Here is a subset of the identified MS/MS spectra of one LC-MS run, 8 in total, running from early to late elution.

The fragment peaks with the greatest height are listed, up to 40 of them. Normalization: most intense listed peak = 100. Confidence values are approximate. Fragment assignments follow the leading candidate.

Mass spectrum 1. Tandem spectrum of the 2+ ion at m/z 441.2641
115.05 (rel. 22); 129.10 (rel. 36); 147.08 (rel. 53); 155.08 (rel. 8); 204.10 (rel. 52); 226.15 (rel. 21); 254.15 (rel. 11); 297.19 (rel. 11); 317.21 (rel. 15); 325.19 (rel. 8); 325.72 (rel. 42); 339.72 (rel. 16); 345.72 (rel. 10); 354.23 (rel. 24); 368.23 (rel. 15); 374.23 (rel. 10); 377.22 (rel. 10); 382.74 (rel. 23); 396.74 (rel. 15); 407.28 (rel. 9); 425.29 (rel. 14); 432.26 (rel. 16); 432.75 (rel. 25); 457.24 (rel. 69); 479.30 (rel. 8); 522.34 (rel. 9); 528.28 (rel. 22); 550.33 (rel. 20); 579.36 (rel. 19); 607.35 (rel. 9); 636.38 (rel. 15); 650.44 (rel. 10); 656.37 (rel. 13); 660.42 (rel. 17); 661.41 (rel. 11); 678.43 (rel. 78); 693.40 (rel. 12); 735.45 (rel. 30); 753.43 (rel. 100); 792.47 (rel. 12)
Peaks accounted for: y2 +GA at 147.08 | y3 +G at 204.10 | y6 +PGV at 457.24 | y7 +A at 528.28 | y8 +K at 656.37 | y9 +P at 753.43 | y9++ at 377.22 | b2 +KP at 226.15 | b4 +KA at 425.29 | b5 +P at 522.34 | b6 +G at 579.36 | b7 +V at 678.43 | b7++ at 339.72 | b8 +G at 735.45 | b8++ at 368.23 | b9 +G at 792.47 | b9++ at 396.74 | b4-H2O at 407.28 | b7-H2O at 660.42 | b7-NH3 at 661.41 | a7 at 650.44 | prec-H2O++ at 432.26 | prec-NH3++ at 432.75 | int(GG) at 115.05 | int(PG) at 155.08 | int(PGV) at 254.15 | int(PKA) at 297.19 | int(APGV) at 325.19 | int(PKAPGV) at 550.33
Potential peptides: {"KPKAPGVGGA": "99%"}
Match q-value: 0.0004
From protein: Elastin (ELN, P15502)
Order not fixed by the main ion series: none

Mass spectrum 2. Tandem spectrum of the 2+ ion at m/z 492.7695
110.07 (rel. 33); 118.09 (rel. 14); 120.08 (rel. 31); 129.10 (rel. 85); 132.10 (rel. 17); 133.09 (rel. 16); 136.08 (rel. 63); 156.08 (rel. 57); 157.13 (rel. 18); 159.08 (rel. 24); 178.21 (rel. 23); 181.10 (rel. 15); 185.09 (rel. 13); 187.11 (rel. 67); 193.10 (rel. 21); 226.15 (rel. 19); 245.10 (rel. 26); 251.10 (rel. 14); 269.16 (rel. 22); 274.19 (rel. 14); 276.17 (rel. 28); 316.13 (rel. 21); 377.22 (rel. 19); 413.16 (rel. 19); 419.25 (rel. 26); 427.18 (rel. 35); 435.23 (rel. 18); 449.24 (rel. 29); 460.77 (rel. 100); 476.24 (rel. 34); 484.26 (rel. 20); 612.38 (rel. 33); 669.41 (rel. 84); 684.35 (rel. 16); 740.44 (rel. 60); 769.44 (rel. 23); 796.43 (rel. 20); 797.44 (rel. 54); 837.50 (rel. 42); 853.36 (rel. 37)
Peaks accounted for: y1 +V at 118.09 | y2 +R at 274.19 | y5 +PQI at 612.38 | y6 +G at 669.41 | y7 +A at 740.44 | y8 +P at 837.50 | y8++ at 419.25 | b2 +M[Oxidation]P at 245.10 | b3 +A at 316.13 | b2-CH4SO at 181.10 | prec-CH4SO++ at 460.77
Potential peptides: {"M[Oxidation]PAGPQIRV": "99%"}
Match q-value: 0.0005
From protein: Nuclear factor related to kappa-B-binding protein (NFRKB, Q6P4R8)
Order not fixed by the main ion series: P5-I7

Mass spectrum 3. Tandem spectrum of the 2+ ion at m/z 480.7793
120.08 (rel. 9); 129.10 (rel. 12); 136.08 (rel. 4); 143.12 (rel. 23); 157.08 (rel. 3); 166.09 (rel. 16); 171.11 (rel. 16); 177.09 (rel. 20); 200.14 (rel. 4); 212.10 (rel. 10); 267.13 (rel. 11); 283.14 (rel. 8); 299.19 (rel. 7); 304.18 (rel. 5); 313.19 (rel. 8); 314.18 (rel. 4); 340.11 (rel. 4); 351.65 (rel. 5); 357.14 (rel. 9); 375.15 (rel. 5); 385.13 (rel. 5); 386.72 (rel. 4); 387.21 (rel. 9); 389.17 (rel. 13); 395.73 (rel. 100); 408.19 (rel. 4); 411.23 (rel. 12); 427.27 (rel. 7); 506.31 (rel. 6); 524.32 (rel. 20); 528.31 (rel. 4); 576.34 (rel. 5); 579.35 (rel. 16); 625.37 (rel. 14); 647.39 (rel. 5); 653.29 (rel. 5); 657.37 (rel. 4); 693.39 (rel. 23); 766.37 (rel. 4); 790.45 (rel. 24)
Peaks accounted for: y1 +F at 166.09 | y2 +T at 267.13 | y5 +AKI at 579.35 | y6 +N at 693.39 | y7 +P at 790.45 | y7++ at 395.73 | b2 +VA at 171.11 | y7-H2O++ at 386.72 | y7-NH3++ at 387.21 | a2 at 143.12 | int(AK) at 200.14 | int(PN) at 212.10 | int(APN) at 283.14 | int(NAK) at 314.18 | int(PNAK) at 411.23 | int(NAKI) at 427.27 | int(PNAKI) at 524.32 | int(PNAKIT) at 625.37 | Imm-F at 120.08
Potential peptides: {"VAPNAKITF": "99%"}
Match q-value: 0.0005
From protein: Inter-alpha-trypsin inhibitor heavy chain H4 (ITIH4, Q14624)
Order not fixed by the main ion series: V1-A2, A5-I7

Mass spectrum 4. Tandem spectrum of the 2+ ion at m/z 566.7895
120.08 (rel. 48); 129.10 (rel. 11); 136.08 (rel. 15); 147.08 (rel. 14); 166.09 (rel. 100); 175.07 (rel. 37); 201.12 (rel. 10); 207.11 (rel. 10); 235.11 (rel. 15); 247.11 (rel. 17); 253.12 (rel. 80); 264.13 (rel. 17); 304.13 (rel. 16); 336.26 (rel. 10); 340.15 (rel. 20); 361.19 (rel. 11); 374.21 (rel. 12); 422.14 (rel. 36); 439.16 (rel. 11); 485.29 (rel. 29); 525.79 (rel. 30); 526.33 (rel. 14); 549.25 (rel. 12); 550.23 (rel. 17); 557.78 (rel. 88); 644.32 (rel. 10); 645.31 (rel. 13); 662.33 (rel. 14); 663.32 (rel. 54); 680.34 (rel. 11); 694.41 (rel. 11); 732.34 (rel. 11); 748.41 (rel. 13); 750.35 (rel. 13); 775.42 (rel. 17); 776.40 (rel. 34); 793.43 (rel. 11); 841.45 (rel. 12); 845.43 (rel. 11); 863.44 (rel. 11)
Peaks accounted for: y1 +F at 166.09 | y2 +S at 253.12 | y3 +S at 340.15 | y6 +KII at 694.41 | y7 +M[Oxidation] at 841.45 | b3 +QYM[Oxidation] at 439.16 | b5 +KI at 680.34 | b6 +I at 793.43 | y2-H2O at 235.11 | b3-NH3 at 422.14 | b4-H2O at 549.25 | b4-NH3 at 550.23 | b5-H2O at 662.33 | b5-NH3 at 663.32 | b6-H2O at 775.42 | b6-NH3 at 776.40 | b7-NH3 at 863.44 | a2 at 264.13 | prec-H2O++ at 557.78 | int(SS-CO) at 147.08 | int(SS) at 175.07 | int(IS) at 201.12 | Imm-F at 120.08 | Imm-Y at 136.08
Potential peptides: {"QYM[Oxidation]KIISSF": "99%"}
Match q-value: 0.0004
From protein: Heat shock 70 kDa protein 4 (HSPA4, P34932)
Order not fixed by the main ion series: Q1-Y2, K4-I5

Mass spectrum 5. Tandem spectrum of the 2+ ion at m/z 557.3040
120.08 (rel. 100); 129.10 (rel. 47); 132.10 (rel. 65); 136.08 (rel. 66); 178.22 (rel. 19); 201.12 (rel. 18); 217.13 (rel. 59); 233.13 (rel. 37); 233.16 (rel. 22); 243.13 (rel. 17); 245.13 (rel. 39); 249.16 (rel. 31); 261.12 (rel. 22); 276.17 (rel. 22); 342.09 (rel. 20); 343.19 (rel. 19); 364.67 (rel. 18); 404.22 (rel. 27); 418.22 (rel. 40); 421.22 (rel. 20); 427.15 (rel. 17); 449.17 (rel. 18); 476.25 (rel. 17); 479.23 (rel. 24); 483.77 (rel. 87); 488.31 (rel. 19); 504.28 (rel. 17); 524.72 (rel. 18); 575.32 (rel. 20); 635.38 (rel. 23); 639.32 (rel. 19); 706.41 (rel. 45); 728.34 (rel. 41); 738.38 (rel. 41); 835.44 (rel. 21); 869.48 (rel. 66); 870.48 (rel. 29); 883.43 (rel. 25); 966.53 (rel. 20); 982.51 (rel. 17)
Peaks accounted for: y1 +I at 132.10 | y4 +KEV at 488.31 | y5 +F at 635.38 | y6 +A at 706.41 | y7 +Y at 869.48 | y8 +P at 966.53 | y8++ at 483.77 | b2 +FP at 245.13 | b4 +YA at 479.23 | b7 +FKE at 883.43 | b8 +V at 982.51 | a2 at 217.13 | int(PY-CO) at 233.13 | int(PY) at 261.12 | int(FK) at 276.17 | int(AFKE) at 476.25 | int(FKEV) at 504.28 | Imm-F at 120.08 | Imm-Y at 136.08
Potential peptides: {"FPYAFKEVI": "99%"}
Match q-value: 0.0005
From protein: DNA polymerase alpha catalytic subunit (POLA1, P09884)
Order not fixed by the main ion series: K6-E7

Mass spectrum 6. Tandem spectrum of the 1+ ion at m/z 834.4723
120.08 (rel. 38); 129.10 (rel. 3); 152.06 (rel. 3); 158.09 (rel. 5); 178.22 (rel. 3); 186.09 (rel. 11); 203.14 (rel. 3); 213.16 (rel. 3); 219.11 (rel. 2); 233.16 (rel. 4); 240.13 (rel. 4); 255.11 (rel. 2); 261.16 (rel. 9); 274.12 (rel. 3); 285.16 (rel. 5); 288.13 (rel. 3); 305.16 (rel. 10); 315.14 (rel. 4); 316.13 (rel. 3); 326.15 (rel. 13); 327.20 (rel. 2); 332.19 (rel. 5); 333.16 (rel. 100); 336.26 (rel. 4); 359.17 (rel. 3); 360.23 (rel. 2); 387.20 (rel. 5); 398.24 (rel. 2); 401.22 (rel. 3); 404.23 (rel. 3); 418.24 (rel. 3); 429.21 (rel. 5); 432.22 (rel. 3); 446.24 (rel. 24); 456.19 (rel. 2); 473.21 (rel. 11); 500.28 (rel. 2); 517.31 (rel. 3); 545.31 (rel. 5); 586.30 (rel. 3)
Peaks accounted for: y2 +AI at 203.14 | b2 +NA at 186.09 | b3 +F at 333.16 | b4 +I at 446.24 | b5 +V at 545.31 | b4-NH3 at 429.21 | a2 at 158.09 | a3 at 305.16 | a4 at 418.24 | a5 at 517.31 | int(IV) at 213.16 | int(AF) at 219.11 | int(FI-CO) at 233.16 | int(FI) at 261.16 | int(AFI) at 332.19 | int(FIV) at 360.23 | Imm-F at 120.08
Potential peptides: {"NAFIVSAI": "99%"}
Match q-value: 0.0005
From protein: Translocon-associated protein subunit gamma (SSR3, Q9UNL2)
Order not fixed by the main ion series: N1-A2, A7-I8

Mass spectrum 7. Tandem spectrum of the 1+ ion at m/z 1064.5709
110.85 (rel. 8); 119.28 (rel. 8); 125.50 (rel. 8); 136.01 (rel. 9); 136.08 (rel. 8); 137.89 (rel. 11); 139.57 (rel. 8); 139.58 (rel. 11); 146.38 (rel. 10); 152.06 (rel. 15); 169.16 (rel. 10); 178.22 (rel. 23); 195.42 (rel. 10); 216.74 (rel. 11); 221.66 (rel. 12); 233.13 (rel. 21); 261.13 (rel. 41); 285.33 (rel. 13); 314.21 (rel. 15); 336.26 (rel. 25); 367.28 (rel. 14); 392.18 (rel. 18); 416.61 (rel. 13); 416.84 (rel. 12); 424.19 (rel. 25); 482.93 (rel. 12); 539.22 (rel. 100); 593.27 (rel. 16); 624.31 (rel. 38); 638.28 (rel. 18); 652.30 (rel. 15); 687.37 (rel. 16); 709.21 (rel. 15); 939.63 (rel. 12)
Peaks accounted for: y3 +PVV at 314.21 | b2 +M[Oxidation]L at 261.13 | b3 +Y at 424.19 | b4 +D at 539.22 | b5 +I at 652.30 | b6-CH4SO at 687.37 | a2 at 233.13 | a5 at 624.31 | int(LYD) at 392.18 | Imm-Y at 136.08
Potential peptides: {"M[Oxidation]LYDIVPVV": "99%"}
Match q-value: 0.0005
From protein: Nucleotidyltransferase MB21D2 (MB21D2, Q8IYB1)
Order not fixed by the main ion series: M1-L2, P7-V9

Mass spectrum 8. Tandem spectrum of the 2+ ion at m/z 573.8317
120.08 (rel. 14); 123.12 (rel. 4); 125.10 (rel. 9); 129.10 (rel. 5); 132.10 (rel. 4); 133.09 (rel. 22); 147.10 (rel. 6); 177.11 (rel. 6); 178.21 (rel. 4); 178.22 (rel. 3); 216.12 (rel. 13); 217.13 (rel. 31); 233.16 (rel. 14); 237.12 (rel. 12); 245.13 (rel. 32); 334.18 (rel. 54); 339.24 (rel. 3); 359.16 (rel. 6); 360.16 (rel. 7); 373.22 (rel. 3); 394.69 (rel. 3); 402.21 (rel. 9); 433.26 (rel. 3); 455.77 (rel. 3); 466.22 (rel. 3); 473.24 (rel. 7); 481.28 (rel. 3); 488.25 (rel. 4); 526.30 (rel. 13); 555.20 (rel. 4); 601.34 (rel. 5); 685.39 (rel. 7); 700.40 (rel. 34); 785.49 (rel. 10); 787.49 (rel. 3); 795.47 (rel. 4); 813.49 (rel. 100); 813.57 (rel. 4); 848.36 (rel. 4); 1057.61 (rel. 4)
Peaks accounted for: y2 +FA at 237.12 | y3 +P at 334.18 | b3 +KPF at 373.22 | b4 +D at 488.25 | b5 +L at 601.34 | b6 +V at 700.40 | b7 +I at 813.49 | b8++ +P at 455.77 | b9 +F at 1057.61 | b7-H2O at 795.47 | a7 at 785.49 | int(PF-CO) at 217.13 | int(PF) at 245.13 | int(PFD) at 360.16 | int(PFDL) at 473.24 | int(PFDLVI) at 685.39 | Imm-F at 120.08
Potential peptides: {"KPFDLVIPFA": "99%"}
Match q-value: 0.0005
From protein: Filamin-B (FLNB, O75369)
Order not fixed by the main ion series: K1-F3

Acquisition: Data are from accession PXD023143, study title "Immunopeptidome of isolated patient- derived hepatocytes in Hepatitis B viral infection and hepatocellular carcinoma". Taxonomy: Homo sapiens. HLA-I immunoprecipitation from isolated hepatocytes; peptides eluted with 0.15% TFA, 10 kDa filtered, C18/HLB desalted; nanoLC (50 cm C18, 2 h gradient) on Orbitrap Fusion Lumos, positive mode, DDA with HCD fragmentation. Sample details: extract: HLA-I bound peptides (immunoprecipitation). Digestion enzyme: none used. Instrument: Orbitrap Fusion Lumos; fragmentation: HCD.